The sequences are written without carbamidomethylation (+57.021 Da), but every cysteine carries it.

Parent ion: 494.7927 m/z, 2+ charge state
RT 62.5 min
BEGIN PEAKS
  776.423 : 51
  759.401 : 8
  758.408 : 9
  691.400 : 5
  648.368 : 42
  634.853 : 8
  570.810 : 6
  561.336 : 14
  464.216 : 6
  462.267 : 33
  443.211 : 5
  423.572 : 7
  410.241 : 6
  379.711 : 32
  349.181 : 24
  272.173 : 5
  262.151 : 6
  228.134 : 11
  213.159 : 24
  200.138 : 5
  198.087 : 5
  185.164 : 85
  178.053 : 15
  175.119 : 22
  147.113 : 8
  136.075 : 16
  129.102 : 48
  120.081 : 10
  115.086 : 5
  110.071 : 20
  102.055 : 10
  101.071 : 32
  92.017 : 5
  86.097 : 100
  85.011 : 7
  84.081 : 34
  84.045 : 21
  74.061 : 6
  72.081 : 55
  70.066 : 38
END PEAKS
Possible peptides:
1. LVQSVLSSR | 0.99
Modified residues: none | Elemental formula: C42H77N13O14 | Theoretical neutral mass: 987.5713 Da | Explained intensity: 68% | Bond coverage: 7 of 8 | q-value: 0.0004 | Taxon: Homo sapiens | Observed mass: 987.571 Da | Peptide ends: one end was not made by the enzyme
What each peak is:
m/z 175.12: y1
m/z 262.15: y2
m/z 349.18: y3
m/z 462.27: y4
m/z 561.34: y5
m/z 648.37: y6
m/z 776.42: y7
m/z 213.16: b2
m/z 758.41: y7-H2O
m/z 759.40: y7-NH3
m/z 379.71: y7-H2O²⁺
m/z 410.24: b4-H2O
m/z 185.16: a2
m/z 200.14: int VQ-CO
m/z 228.13: int VQ
m/z 72.08: immonium V
m/z 84.05: immonium Q-NH3
m/z 86.10: immonium L/I
m/z 101.07: immonium Q

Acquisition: Species listed for the study: Homo sapiens and Mus musculus. The digest was prepared with trypsin. Instrument of acquisition: Q Exactive.